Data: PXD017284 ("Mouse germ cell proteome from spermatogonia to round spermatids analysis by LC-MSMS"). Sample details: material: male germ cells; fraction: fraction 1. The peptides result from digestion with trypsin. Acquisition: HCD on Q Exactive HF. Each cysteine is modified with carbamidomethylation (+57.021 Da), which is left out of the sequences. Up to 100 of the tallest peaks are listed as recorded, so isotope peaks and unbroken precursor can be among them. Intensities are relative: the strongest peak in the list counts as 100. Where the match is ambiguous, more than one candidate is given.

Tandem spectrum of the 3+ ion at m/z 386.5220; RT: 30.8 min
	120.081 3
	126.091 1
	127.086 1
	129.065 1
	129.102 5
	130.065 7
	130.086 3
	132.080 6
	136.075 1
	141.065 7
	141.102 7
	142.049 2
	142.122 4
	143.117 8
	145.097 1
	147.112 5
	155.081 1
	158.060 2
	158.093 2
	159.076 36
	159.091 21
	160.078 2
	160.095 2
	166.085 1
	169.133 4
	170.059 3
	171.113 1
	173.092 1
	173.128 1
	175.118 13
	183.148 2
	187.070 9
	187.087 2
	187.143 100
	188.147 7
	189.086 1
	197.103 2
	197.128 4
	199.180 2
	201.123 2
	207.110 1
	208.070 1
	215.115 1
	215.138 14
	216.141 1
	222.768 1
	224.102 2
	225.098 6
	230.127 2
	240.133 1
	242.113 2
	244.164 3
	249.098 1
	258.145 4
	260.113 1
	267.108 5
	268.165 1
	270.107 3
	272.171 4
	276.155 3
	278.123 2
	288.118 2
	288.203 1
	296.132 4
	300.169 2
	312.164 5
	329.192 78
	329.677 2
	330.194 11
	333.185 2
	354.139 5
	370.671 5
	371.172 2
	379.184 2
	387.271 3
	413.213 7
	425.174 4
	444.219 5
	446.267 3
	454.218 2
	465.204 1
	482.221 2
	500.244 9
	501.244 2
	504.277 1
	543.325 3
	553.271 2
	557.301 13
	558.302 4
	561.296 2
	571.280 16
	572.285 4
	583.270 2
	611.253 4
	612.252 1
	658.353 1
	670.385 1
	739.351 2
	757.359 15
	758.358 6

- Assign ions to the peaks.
  159.076 a2+ | 159.091 immonium W | 571.280 y5+ | 757.359 y6+ | 500.244 y4+ | 187.070 b2+ | 413.213 y3+ | 758.358 y6+ isotope | 129.102 y1-H2O+ | 370.671 y6-NH3++ | 354.139 int SHE | 147.112 y1+ | 258.145 y2-H2O+ | 572.285 y5+ isotope | 296.132 int ASH | 425.174 int ASHE | 130.086 y1-NH3+ | 276.155 y2+ | 270.107 b3-H2O+ | 278.123 int ASH-H2O | 501.244 y4+ isotope | 379.184 y6++ | 160.095 immonium W isotope | 242.113 y4-NH3++ | 288.118 b3+ | 160.078 a2+ isotope | 371.172 y6-NH3++ isotope | 553.271 y5-H2O+ | 739.351 y6-H2O+ | 207.110 y3++

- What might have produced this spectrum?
  DATLWASHEK, almost certain, 99%